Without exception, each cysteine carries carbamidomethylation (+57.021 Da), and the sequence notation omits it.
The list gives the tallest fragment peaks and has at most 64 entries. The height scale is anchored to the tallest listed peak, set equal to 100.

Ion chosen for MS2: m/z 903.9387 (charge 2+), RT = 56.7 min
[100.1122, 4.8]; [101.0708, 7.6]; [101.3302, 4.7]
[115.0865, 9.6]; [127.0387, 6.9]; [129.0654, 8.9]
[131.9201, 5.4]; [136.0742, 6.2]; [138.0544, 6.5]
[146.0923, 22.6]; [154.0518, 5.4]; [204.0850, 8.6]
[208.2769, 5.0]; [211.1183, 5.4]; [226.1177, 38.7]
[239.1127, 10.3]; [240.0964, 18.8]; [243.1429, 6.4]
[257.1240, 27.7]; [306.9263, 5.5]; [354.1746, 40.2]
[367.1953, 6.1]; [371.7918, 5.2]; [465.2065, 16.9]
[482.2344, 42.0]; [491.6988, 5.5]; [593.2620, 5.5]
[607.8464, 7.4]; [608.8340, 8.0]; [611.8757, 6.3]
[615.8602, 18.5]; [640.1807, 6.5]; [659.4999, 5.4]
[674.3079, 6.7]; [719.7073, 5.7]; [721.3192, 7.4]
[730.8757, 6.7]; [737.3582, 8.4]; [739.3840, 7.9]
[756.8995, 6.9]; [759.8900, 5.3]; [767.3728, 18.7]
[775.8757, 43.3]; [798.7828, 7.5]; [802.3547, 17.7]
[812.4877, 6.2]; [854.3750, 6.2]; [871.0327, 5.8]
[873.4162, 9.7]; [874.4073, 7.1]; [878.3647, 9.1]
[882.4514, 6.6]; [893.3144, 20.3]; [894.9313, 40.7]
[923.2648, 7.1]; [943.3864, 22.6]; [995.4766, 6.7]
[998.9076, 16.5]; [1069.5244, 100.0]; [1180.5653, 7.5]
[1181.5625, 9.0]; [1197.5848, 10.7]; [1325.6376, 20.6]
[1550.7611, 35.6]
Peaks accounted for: 101.0708 a1 | 136.0742 imm. Y | 226.1177 QP internal | 239.1127 b2-18 | 240.0964 b2-17 | 257.1240 b2 | 354.1746 b3 | 367.1953 y3 | 465.2065 b4-17 | 482.2344 b4 | 593.2620 b5-17 | 674.3079 y6 | 721.3192 b6-17 | 767.3728 y14-17^2+ | 775.8757 y14^2+ | 802.3547 y7 | 873.4162 y8 | 894.9313 p-18^2+ | 1069.5244 y10 | 1180.5653 y11-17 | 1181.5625 y11-17 13C | 1197.5848 y11 | 1325.6376 y12 | 1550.7611 y14
First choice: QQPQQQPVAQSYGGYK (confidence 99%)
Mods: none; Molecular formula: C79H119N23O26; Intensity explained: 62%; Cleavages seen: 9 of 15; Protein: LIM and SH3 domain protein 1 (LASP1, Q14847); Protein positions: 172-187; Precursor neutral mass: 1805.863 Da

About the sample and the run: The biological source of the sample is Homo sapiens. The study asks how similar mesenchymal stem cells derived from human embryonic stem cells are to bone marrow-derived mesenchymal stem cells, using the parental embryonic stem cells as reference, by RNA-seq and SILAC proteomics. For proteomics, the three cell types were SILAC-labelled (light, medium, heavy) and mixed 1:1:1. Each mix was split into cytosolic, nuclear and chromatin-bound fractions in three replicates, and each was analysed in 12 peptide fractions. Conditions of this sample: material: cultured cells; method: SILAC triplex (light, medium, heavy), Q Exactive HCD DDA; mixed cell types: embryonic stem cells, embryonic stem cell-derived MSC, bone marrow-derived MSC; extract: nuclear protein fraction; fraction: 11. Which fragmentation method? HCD.